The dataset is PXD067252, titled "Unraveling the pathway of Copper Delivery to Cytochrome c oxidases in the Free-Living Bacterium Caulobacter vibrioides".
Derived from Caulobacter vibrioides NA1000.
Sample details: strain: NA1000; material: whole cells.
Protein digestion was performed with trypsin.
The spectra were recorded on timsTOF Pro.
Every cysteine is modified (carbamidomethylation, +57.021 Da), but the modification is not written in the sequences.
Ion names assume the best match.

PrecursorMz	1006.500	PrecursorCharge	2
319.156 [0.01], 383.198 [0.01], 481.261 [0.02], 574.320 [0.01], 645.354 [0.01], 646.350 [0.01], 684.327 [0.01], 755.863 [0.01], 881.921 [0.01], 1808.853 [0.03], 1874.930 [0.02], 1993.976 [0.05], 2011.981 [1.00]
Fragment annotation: 319.16 (y3 +DGK); 574.32 (y6 +AAI); 645.35 (y7 +A); 1874.93 (y19); 481.26 (b4); 684.33 (b13²⁺); 1808.85 (b18); 2011.98 (p)
Best candidate: HIMVVGHYGCGGVAAAIDGK - 90%
Theoretical neutral mass: 2010.9768 Da
Protein match: Carbonic anhydrase (CCNA_03684, A0A0H3CC78)
Protein's organism: Caulobacter vibrioides
Measured neutral mass: 2010.985 Da
Order not fixed by the main ion series: I2-V4, V5-V13, A15-I17, G19-K20